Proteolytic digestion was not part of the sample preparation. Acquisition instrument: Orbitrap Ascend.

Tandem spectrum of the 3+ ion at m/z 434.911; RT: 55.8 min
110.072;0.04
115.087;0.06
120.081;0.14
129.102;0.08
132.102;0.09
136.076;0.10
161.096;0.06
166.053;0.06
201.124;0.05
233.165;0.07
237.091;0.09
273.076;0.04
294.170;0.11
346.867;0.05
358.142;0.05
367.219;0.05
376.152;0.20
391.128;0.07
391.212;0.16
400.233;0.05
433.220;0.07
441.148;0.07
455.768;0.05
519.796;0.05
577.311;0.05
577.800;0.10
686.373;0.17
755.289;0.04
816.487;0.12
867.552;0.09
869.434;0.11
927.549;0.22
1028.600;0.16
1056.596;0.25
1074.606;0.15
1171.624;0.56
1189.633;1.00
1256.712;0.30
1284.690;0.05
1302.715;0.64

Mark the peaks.
| m/z | ion |
|---|---|
| 120.081 | imm F |
| 132.102 | y1 |
| 400.233 | b6++ |
| 433.220 | b3 |
| 455.768 | b7-NH3++ |
| 519.796 | b8-H2O++ |
| 577.311 | b9-H2O++ |
| 577.800 | b9-NH3++ |
| 686.373 | b5 |
| 927.549 | b7 |
| 1028.600 | a8 |
| 1056.596 | b8 |
| 1171.624 | b9 |
| 1302.715 | prec |

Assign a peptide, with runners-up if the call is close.
REFPRLKEDL
Certainty: almost certain